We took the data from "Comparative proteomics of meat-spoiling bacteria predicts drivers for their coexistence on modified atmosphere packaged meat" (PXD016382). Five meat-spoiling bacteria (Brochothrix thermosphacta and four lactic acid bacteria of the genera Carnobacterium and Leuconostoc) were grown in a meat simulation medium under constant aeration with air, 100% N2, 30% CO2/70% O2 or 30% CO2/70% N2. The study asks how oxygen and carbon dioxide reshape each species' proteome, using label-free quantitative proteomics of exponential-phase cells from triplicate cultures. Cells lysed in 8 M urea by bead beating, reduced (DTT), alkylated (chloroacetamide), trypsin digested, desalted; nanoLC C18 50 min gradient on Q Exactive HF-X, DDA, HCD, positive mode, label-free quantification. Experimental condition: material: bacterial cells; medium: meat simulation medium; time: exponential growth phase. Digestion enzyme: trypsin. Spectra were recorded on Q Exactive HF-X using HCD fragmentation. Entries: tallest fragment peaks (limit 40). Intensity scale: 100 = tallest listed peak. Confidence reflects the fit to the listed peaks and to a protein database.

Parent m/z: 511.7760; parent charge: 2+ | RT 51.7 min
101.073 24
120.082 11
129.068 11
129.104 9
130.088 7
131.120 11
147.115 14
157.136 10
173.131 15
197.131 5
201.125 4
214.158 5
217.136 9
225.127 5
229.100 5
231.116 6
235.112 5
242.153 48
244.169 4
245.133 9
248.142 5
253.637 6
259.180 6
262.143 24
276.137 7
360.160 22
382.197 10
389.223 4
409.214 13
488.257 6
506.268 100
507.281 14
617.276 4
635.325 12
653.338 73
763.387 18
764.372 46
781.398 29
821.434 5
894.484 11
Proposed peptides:
- GAIQFPFDK - 99%
Modifications: none
Chemical formula: C49H71N11O13
Precursor error: +13.8 ppm
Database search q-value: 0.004
Protein's organism: Carnobacterium maltaromaticum
Measured neutral mass: 1021.537 Da
Annotation:
506.268  y4
653.338  y5
242.153  b3
764.372  y6-NH3
781.398  y6
262.143  y2
101.073  a2
360.160  internal-PFD
763.387  y6-H2O
147.115  y1
409.214  y3
635.325  y5-H2O
120.082  F immonium
129.068  b2
894.484  y7
382.197  y6-H2O(2+)
129.104  y1-H2O
217.136  internal-FP-CO
245.133  internal-FP
276.137  internal-QF
130.088  y1-NH3
488.257  y4-H2O
253.637  y4(2+)
214.158  a3
248.142  internal-QF-CO
389.223  internal-IQF